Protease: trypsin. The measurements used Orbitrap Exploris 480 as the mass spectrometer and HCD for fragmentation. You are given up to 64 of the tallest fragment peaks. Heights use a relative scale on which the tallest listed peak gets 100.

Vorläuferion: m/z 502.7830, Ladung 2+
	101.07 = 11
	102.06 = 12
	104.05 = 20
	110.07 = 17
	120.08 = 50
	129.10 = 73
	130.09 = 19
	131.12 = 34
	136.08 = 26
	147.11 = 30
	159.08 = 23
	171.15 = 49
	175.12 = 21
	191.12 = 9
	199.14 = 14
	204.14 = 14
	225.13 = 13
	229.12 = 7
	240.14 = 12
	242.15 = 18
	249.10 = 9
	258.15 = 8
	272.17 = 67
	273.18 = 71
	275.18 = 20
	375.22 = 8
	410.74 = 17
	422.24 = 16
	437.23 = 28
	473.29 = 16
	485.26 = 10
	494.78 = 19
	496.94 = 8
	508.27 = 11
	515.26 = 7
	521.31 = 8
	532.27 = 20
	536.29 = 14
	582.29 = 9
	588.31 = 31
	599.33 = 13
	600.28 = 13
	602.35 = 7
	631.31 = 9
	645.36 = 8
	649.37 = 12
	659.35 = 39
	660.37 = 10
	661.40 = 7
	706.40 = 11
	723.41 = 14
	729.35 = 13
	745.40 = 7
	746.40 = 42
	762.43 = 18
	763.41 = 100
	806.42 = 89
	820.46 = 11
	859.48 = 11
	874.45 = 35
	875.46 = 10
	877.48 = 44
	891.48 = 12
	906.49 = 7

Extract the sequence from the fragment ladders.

For the precursor at m/z 502.7830 in charge state 2+, the neutral mass is 1003.551 Da.

y-ion ladder, read starting at the C-terminus, from H2O plus a proton (19.018):
y1 147.11: +128.09 = K
y2 204.14: +57.03 = G
y3 275.18: +71.04 = A
y4 422.24: +147.06 = F
y5 536.29: +114.05 = N
y6 649.37: +113.08 = L/I
y7 706.40: +57.03 = G
y8 763.41: +57.01 = G
y9 891.48: +128.07 = Q
Spacing between the final y ion and MH+: 113.08 = L/I

Result: IQGGLNFAGK, 1003.545 Da (calculated). The ladders do not distinguish L from I.

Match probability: 0.99
Peak assignments: 763.41 (y8), 129.10 (y1-H2O), 120.08 (imm(F)), 746.40 (y8-NH3), 874.45 (y9-NH3), 147.11 (y1), 275.18 (y3), 130.09 (y1-NH3), 242.15 (b2), 422.24 (y4), 536.29 (y5), 204.14 (y2), 225.13 (b2-NH3), 649.37 (y6), 891.48 (y9), 101.07 (imm(Q)), 706.40 (y7), 258.15 (y3-NH3)